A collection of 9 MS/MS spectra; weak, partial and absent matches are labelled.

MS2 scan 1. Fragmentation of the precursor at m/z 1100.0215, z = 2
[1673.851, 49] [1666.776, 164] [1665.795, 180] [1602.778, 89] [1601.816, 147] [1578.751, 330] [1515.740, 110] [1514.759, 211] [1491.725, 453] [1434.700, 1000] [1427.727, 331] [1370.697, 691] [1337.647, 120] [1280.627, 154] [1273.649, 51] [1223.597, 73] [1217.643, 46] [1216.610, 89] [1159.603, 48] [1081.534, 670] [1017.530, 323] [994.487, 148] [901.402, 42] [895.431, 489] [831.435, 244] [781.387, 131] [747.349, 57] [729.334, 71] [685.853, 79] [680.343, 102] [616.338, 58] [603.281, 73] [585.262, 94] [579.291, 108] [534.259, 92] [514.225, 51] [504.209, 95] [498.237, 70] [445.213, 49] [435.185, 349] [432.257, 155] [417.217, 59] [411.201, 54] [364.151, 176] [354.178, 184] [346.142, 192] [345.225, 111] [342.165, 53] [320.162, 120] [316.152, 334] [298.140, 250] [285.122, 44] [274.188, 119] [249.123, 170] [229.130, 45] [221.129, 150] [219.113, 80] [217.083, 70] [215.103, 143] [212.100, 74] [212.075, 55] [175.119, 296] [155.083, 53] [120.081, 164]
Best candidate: none found

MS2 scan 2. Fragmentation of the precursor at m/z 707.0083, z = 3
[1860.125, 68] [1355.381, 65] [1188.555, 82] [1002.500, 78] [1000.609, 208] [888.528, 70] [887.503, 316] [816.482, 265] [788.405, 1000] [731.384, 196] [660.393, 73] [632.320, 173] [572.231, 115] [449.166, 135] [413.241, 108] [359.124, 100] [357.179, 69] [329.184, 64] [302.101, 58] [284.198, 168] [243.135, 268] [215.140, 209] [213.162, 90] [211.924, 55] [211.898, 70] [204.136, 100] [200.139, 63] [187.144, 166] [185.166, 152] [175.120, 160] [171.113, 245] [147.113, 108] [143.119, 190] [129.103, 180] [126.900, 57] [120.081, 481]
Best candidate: NDENVLVFGEDVGVN[Ammonia-loss]GGVFR
Conf.: 35%
Peak assignments:
| m/z | ion |
|---|---|
| 120.081 | imm. F |
| 175.120 | y1 |
| 302.101 | int(GED) |
| 359.124 | b3 |
| 449.166 | int(FGED) |
| 572.231 | b5 |
| 632.320 | y6 |
| 731.384 | y7 |
| 788.405 | y8 |
| 1002.500 | y10 |
| 1188.555 | y12 |

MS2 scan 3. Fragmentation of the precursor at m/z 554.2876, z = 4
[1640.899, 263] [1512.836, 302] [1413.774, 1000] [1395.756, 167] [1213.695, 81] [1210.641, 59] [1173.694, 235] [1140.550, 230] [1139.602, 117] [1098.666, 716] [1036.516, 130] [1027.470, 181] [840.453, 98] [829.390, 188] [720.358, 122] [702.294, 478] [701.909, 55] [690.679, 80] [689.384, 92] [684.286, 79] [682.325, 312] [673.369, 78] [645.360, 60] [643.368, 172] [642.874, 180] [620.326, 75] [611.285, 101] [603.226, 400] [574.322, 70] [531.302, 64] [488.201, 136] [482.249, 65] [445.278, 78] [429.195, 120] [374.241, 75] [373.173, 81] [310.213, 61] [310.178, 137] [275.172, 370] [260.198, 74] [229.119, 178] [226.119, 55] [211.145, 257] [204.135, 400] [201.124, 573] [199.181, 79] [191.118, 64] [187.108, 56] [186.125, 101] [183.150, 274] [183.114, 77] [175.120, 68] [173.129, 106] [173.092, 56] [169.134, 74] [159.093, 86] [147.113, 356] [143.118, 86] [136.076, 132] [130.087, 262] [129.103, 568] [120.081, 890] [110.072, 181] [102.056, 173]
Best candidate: DKEDDVVEADIRGVVEAVAGK
Conf.: 90%
Elemental formula: C93H156N26O36 | Backbone bonds with an ion: 14 of 20
Peak assignments:
| m/z | ion |
|---|---|
| 102.056 | imm. E |
| 129.103 | y1-H2O |
| 130.087 | y1-NH3 |
| 147.113 | y1 |
| 186.125 | y2-H2O |
| 187.108 | y2-NH3 |
| 201.124 | int(VE-CO) |
| 204.135 | y2 |
| 226.119 | b2-H2O |
| 229.119 | int(VE) |
| 275.172 | y3 |
| 373.173 | b3 |
| 374.241 | y4 |
| 445.278 | y5 |
| 488.201 | b4 |
| 574.322 | y6 |
| 603.226 | b5 |
| 642.874 | y13++ |
| 684.286 | b6-H2O |
| 702.294 | b6 |
| 1098.666 | y11 |
| 1213.695 | y12 |
| 1395.756 | y14-H2O |
| 1413.774 | y14 |
| 1512.836 | y15 |

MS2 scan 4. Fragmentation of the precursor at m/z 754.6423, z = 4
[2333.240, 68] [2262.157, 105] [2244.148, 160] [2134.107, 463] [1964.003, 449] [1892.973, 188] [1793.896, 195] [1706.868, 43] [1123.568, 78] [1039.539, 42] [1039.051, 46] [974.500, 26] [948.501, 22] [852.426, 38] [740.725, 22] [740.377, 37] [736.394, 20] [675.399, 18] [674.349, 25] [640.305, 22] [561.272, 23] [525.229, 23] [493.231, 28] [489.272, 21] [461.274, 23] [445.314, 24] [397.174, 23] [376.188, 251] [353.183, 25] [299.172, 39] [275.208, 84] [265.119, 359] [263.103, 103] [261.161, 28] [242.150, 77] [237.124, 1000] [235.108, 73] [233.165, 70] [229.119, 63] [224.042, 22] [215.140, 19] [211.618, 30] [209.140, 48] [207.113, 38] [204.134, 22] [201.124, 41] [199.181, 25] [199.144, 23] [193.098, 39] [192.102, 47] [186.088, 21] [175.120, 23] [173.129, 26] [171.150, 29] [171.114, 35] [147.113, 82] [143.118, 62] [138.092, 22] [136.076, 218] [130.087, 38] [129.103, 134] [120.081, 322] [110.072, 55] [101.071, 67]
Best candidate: TYLDFIQGIAVSNLGHC[+71.0371]HEAVTEAVKK isolated at M+1
Conf.: 90%
Protein's organism: Bacillus subtilis
Peak assignments:
| m/z | ion |
|---|---|
| 101.071 | imm. Q |
| 110.072 | imm. H |
| 120.081 | imm. F |
| 129.103 | y1-H2O |
| 130.087 | y1-NH3 |
| 136.076 | imm. Y |
| 143.118 | int(GI-CO) |
| 147.113 | y1 |
| 171.114 | int(GI) |
| 173.129 | int(VT-CO) |
| 186.088 | int(QG) |
| 201.124 | int(VT) |
| 229.119 | int(LD) |
| 233.165 | int(FI-CO) |
| 235.108 | int(DF-CO) |
| 237.124 | a2 |
| 242.150 | int(IQ) |
| 261.161 | int(FI) |
| 263.103 | int(DF) |
| 265.119 | b2 |
| 275.208 | y2 |
| 299.172 | int(IQG) |
| 376.188 | int(LDF) |
| 445.314 | y4 |
| 489.272 | int(LDFI) |
| 493.231 | b4 |
| 640.305 | b5 |
| 675.399 | y6 |
| 740.377 | y13++ |
| 1039.051 | y19++ |
| 1706.868 | y15 |
| 1793.896 | y16 |
| 1892.973 | y17 |
| 1964.003 | y18 |
| 2134.107 | y20 |
| 2244.148 | y21-H2O |
| 2262.157 | y21 |

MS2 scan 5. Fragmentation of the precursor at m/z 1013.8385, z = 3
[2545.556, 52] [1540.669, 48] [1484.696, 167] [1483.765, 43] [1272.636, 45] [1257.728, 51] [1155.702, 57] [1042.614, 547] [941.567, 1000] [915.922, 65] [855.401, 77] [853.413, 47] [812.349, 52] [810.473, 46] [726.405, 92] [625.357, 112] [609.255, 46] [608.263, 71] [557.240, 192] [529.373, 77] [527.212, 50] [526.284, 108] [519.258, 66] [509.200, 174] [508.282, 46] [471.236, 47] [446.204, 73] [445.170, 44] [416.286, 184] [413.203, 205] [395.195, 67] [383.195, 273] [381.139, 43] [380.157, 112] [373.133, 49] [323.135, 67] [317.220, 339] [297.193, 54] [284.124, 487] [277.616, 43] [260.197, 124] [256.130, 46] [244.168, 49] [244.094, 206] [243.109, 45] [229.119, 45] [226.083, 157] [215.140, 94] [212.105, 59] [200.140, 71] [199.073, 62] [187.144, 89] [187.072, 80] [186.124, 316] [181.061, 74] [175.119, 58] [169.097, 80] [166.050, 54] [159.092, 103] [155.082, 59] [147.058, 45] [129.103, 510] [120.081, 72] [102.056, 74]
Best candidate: QN[+0.9840]PGEVC[+71.0371]PAKWEEGGETLTPSLDLVGKI
Conf.: 60%
Alternatives: Q[+0.9840]NPGEVC[+71.0371]PAKWEEGGETLTPSLDLVGKI 25%
Protein's organism: Bacillus subtilis
Peak assignments under the best match:
| m/z | ion |
|---|---|
| 102.056 | imm. E |
| 155.082 | int(PG) |
| 159.092 | imm. W |
| 169.097 | int(PA) |
| 186.124 | int(GK) |
| 187.072 | int(GE) |
| 187.144 | int(TL-CO) |
| 200.140 | int(AK) |
| 215.140 | int(TL) |
| 226.083 | b2-H2O |
| 229.119 | int(EV) |
| 244.094 | b2 |
| 260.197 | y2 |
| 284.124 | int(PGE) |
| 297.193 | int(PAK) |
| 317.220 | y3 |
| 323.135 | b3-H2O |
| 380.157 | b4-H2O |
| 381.139 | b4-NH3 |
| 383.195 | int(PGEV) |
| 413.203 | int(PSLD) |
| 416.286 | y4 |
| 445.170 | int(WEE) |
| 471.236 | int(C[+71.0371]PAK) |
| 509.200 | b5-H2O |
| 527.212 | b5 |
| 529.373 | y5 |
| 557.240 | int(PGEVC[+71.0371]) |
| 608.263 | b6-H2O |
| 609.255 | b6-NH3 |
| 625.357 | int(PSLDLV) |
| 941.567 | y9 |
| 1042.614 | y10 |
| 1155.702 | y11 |
| 1540.669 | b13 |

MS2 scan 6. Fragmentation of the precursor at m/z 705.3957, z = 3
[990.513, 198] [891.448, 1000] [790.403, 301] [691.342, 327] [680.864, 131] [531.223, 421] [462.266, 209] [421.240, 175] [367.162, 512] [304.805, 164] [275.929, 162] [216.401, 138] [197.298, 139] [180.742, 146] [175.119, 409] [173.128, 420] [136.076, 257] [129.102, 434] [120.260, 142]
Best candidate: KYRPQAPIVAVTVNDSISR
Conf.: 90%
Elemental formula: C93H156N28O28 | Backbone bonds with an ion: 7 of 18 | Protein's organism: Bacillus subtilis
Peak assignments:
| m/z | ion |
|---|---|
| 136.076 | imm. Y |
| 175.119 | y1 |
| 421.240 | b7++ |
| 462.266 | y4 |
| 691.342 | y6 |
| 790.403 | y7 |
| 891.448 | y8 |
| 990.513 | y9 |

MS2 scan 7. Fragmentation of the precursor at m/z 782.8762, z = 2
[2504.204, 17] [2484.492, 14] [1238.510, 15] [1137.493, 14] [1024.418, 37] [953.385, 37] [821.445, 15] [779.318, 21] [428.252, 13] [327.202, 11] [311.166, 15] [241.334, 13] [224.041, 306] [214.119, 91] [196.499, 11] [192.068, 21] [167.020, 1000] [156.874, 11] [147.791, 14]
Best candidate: VNITLAC[+71.0371]TEC[+71.0371]GE[+14.0157]R
Conf.: 20%
Alternatives: VNITLAC[+71.0371]TE[+14.0157]C[+71.0371]GER 20%
Peak assignments under the best match:
| m/z | ion |
|---|---|
| 214.119 | b2 |
| 327.202 | b3 |
| 428.252 | b4 |
| 953.385 | y7 |
| 1024.418 | y8 |
| 1137.493 | y9 |

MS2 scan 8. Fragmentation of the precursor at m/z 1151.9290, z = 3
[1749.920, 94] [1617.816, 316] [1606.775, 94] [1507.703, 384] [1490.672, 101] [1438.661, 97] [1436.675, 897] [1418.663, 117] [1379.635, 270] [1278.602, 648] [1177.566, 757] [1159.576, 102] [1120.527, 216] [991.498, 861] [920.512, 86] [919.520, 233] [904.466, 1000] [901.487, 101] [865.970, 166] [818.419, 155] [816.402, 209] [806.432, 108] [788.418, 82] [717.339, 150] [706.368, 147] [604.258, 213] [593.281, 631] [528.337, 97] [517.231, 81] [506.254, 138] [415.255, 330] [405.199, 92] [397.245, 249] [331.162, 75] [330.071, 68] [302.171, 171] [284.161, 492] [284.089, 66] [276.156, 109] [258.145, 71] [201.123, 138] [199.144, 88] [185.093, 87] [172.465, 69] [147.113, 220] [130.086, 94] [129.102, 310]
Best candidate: LSTLIDYLLKN[Deamidated]GTDSLVVAGTTGESPTLSTEEK
Conf.: 90%
Elemental formula: C150H249N35O57 | Backbone bonds with an ion: 22 of 32 | Protein's organism: Bacillus subtilis
Peak assignments:
| m/z | ion |
|---|---|
| 129.102 | y1-H2O |
| 130.086 | y1-NH3 |
| 147.113 | y1 |
| 185.093 | int(SP) |
| 199.144 | int(VV) |
| 201.123 | b2 |
| 258.145 | y2-H2O |
| 276.156 | y2 |
| 284.161 | b3-H2O |
| 302.171 | b3 |
| 331.162 | int(AGTT) |
| 397.245 | b4-H2O |
| 405.199 | y3 |
| 415.255 | b4 |
| 506.254 | y4 |
| 528.337 | b5 |
| 593.281 | y5 |
| 706.368 | y6 |
| 788.418 | b7-H2O |
| 806.432 | b7 |
| 818.419 | b15++ |
| 865.970 | b16-H2O++ |
| 901.487 | b8-H2O |
| 904.466 | y8 |
| 919.520 | b8 |
| 991.498 | y9 |
| 1120.527 | y10 |
| 1177.566 | y11 |
| 1278.602 | y12 |
| 1379.635 | y13 |
| 1418.663 | y14-H2O |
| 1436.675 | y14 |
| 1490.672 | y15-NH3 |
| 1507.703 | y15 |
| 1606.775 | y16 |
| 1617.816 | b15-H2O |

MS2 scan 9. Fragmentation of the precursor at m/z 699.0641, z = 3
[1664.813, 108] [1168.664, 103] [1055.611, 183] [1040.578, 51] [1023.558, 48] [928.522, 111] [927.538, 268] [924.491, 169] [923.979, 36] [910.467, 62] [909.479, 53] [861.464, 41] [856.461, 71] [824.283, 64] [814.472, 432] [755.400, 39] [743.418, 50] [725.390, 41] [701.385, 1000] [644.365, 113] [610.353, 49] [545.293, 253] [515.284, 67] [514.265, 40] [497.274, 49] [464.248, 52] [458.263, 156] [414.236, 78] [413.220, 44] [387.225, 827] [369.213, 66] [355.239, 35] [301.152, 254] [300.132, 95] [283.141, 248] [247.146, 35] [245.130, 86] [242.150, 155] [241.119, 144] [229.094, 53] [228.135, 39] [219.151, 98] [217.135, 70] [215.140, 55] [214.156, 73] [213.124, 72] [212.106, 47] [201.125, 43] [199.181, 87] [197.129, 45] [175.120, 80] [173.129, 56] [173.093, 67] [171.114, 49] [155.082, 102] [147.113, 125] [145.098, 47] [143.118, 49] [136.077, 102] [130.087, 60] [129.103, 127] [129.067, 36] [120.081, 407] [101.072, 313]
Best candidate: ATQITLNNALQLIGVSAPE[Methyl]K
Conf.: 90%
Elemental formula: C92H159N25O30 | Backbone bonds with an ion: 13 of 19 | Protein's organism: Bacillus subtilis
Peak assignments:
| m/z | ion |
|---|---|
| 101.072 | imm. Q |
| 129.103 | y1-H2O |
| 130.087 | y1-NH3 |
| 143.118 | int(IG-CO) |
| 145.098 | a2 |
| 147.113 | y1 |
| 155.082 | b2-H2O |
| 171.114 | int(IG) |
| 173.093 | b2 |
| 197.129 | int(IT-H2O) |
| 213.124 | int(PE[Methyl]-CO) |
| 214.156 | int(QI-CO) |
| 215.140 | int(IT) |
| 228.135 | int(LN) |
| 229.094 | int(NN) |
| 241.119 | int(PE[Methyl]) |
| 242.150 | int(QI) |
| 283.141 | b3-H2O |
| 300.132 | int(NNA) |
| 301.152 | b3 |
| 369.213 | y3-H2O |
| 387.225 | y3 |
| 414.236 | b4 |
| 458.263 | y4 |
| 497.274 | b5-H2O |
| 515.284 | b5 |
| 545.293 | y5 |
| 610.353 | b6-H2O |
| 644.365 | y6 |
| 701.385 | y7 |
| 725.390 | b7-NH3 |
| 814.472 | y8 |
| 856.461 | b8 |
| 909.479 | b9-H2O |
| 910.467 | b9-NH3 |
| 1023.558 | b10-NH3 |
| 1040.578 | b10 |
| 1055.611 | y10 |

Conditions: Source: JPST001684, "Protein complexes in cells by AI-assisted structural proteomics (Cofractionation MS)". The sample material stems from Bacillus subtilis subsp. subtilis str. 168. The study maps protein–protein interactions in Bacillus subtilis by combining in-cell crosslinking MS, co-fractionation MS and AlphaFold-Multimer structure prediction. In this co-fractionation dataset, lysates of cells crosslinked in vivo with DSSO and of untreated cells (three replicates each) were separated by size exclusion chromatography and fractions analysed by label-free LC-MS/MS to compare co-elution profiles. Proteolytic enzyme: trypsin. For these measurements the instrument was Q Exactive.